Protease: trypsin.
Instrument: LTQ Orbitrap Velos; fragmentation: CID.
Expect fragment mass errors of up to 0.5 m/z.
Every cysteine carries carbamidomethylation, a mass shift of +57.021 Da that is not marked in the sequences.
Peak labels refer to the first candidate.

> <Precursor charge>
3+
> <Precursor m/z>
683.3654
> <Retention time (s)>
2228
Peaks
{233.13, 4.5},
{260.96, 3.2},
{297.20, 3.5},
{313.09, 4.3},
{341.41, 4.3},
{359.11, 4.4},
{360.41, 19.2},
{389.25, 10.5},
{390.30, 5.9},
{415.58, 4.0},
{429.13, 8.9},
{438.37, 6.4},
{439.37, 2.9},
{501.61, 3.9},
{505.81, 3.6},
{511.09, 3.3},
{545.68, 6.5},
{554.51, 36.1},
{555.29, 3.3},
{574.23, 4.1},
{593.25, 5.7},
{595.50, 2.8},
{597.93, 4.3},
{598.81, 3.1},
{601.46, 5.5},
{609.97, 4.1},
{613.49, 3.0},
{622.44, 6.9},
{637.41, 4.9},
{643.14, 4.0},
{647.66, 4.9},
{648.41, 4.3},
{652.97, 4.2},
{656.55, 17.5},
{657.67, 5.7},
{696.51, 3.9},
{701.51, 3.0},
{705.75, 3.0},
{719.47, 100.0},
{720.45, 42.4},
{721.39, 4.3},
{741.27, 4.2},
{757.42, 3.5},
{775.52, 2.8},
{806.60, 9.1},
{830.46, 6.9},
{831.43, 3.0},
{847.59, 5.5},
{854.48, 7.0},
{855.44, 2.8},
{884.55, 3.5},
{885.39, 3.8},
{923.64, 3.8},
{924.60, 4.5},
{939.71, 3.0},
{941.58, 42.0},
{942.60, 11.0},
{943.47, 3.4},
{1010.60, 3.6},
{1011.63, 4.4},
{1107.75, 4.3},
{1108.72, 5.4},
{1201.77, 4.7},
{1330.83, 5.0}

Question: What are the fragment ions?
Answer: y3 (341.41), y7++ (360.41), y4 (438.37), y9++ (505.81), y10++ (554.51), y11++ (597.93), b11++ (601.46), y6 (622.44), b12-H2O++ (656.55), y7-H2O (701.51), y7 (719.47), y7 isotope (720.45), y8 (847.59), b9-NH3 (924.60), b9 (941.58), b9 isotope (942.60), y9 (1010.60), y10 (1107.75), b11 (1201.77)

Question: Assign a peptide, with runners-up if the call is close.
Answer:
* GKIQGQELSPYQPPSPPPK	99%